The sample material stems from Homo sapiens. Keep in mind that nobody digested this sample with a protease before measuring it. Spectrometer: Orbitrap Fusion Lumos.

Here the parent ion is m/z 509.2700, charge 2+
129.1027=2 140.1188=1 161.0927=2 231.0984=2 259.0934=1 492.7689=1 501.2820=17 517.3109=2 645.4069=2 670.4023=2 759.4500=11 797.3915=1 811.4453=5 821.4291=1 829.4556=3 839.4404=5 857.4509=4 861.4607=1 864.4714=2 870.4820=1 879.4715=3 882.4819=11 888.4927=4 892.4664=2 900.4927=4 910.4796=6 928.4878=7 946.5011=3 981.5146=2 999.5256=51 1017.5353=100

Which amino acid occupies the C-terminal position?
A (alanine).

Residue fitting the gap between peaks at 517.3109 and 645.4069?
The separation is 128.0960, consistent with lysine (K) at residue mass 128.0950.

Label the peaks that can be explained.
y2 (161.0927), y5 (517.3109), y6 (645.4069), y7 (759.4500), y8 (888.4927), b2 (259.0934), b7 (857.4509), b8 (928.4878), y8-18 (870.4820), b7-18 (839.4404), b8-18 (910.4796), a2 (231.0984), a7 (829.4556), a8 (900.4927), prec (1017.5353)

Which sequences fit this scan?
EENKRSLAA, probability 99%

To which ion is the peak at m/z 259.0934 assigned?
The ion b2 gives the peak at m/z 259.0934; it corresponds to the first 2 residues (EE), charge 1+.

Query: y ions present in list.
y2, y5, y6, y7 and y8.

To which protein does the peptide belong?
Microfibrillar-associated protein 1 (MFAP1, P55081), residues 253 to 261.

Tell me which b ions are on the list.
b2, b7 and b8.